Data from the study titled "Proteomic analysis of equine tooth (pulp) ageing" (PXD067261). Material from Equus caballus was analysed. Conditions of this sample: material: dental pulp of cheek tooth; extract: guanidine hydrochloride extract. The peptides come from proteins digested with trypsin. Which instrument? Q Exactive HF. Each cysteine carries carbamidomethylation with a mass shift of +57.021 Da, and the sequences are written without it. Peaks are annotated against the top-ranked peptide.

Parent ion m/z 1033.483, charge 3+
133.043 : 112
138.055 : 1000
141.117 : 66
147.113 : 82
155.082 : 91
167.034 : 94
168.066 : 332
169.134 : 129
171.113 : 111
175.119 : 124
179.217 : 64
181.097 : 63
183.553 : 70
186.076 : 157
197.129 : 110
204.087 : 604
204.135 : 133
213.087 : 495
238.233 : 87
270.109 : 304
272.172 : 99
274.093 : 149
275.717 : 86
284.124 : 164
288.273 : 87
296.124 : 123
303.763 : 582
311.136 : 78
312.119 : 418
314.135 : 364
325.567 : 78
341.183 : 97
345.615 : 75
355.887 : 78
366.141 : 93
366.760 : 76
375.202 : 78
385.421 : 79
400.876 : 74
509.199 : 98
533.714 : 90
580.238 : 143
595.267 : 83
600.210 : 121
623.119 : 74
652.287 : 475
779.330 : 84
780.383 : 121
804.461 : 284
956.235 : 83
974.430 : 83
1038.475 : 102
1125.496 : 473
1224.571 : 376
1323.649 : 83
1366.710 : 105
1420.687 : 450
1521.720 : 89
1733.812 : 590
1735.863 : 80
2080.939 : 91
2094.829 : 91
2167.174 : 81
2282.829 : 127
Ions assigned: 175.119 = y1; 595.267 = y4; 652.287 = y5; 780.383 = y6; 1038.475 = y8; 1125.496 = y9; 1224.571 = y10; 1323.649 = y11; 1420.687 = y12; 1521.720 = y13; 1733.812 = y15; 171.113 = b2; 375.202 = b4; 270.109 = int. GPD; 296.124 = int. DPT-H2O; 314.135 = int. DPT; 133.043 = C(cam) immonium
Candidate sequences:
1) IGFGPDPTFSSCVPDTPVVSEEKGPCYR, probability 90%
PTMs: only the fixed ones | Molecular formula: C136H204N34O45S2 | Theoretical neutral mass: 3097.4161 Da | Matched intensity: 35% | Cleavages seen: 13 of 27 | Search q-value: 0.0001 | Organism: Equus caballus | Measured neutral mass: 3097.427 Da | Order not fixed by the main ion series: I1-G2, F3-G4, P5-V13, P14-D15, P25-Y27